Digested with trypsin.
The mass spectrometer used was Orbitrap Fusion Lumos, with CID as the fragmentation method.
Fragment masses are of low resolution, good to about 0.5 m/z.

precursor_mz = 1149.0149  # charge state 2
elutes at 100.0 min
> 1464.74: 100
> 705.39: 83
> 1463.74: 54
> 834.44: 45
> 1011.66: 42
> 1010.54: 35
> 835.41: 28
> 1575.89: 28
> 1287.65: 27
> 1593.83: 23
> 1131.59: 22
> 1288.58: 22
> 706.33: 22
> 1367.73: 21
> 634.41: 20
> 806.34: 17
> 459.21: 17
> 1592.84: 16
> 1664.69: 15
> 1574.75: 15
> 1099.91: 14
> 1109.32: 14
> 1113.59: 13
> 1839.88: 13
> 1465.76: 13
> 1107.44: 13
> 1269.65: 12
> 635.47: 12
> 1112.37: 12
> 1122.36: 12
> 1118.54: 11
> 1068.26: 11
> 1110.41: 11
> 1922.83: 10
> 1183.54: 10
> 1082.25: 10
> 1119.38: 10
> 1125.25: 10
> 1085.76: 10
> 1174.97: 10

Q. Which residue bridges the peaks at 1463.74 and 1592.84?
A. For a gap of 129.10, the match is glutamate (E), with residue mass 129.04.

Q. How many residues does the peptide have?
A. The peptide has 17 residues.

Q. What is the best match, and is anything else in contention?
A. (tmt)-NDMDEPPSGDFGGDEEK(tmt), 99%

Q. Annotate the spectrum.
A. 459.21 b2 | 634.41 y3 | 705.39 b4 | 706.33 b4 iso1 | 806.34 y5 or a5 | 834.44 b5 | 835.41 b5 iso1 | 1010.54 y7 | 1269.65 y10 | 1287.65 b10 | 1288.58 b10 iso1 | 1463.74 y12 | 1574.75 y13-H2O | 1592.84 y13

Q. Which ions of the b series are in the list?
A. b2, b4, b5 and b10.

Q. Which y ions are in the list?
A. y3, y7, y10, y12 and y13.

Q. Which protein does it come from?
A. Chromodomain-helicase-DNA-binding protein 4 (Chd4, Q6PDQ2), residues 571 to 587.

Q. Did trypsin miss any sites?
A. Missed sites: 0.